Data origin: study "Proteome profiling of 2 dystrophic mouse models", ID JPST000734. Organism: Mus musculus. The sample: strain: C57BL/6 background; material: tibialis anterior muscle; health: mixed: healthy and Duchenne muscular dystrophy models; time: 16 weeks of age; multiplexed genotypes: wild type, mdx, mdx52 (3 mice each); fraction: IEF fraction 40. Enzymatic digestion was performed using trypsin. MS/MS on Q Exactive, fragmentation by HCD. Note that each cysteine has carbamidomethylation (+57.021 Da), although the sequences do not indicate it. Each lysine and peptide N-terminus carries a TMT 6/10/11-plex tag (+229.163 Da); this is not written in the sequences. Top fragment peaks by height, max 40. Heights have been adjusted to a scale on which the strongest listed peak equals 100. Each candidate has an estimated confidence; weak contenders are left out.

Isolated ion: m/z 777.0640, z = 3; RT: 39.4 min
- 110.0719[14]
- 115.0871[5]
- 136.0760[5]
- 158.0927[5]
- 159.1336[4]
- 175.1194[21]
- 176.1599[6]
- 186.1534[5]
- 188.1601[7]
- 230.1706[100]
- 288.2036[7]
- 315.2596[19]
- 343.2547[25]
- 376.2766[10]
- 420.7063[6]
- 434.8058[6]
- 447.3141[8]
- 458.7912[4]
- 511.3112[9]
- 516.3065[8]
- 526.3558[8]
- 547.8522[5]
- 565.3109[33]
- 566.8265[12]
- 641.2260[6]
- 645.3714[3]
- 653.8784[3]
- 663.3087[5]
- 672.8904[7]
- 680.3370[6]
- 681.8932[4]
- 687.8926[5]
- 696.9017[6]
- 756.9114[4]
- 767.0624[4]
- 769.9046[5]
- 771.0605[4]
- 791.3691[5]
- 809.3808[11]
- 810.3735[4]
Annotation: 230.1706 [intact tag] | 565.3109 [y4] | 343.2547 [b1] | 175.1194 [y1] | 315.2596 [a1] | 566.8265 [b6 2+] | 809.3808 [y6] | 526.3558 [int. PAK] | 434.8058 [b4 2+] | 680.3370 [y5] | 136.0760 [imm Y] | 791.3691 [y6-H2O] | 158.0927 [y1-NH3] | 663.3087 [y5-NH3] | 771.0605 [parent-H2O 3+]
Putative IDs:
1. LPAKPEVSSDEDVQYR and a calcium ion in place of two protons (+37.947 Da), position not fixed by the fragments | possible, 40%
2. something unlisted | possible, 60%
Observed mass: 2328.170 Da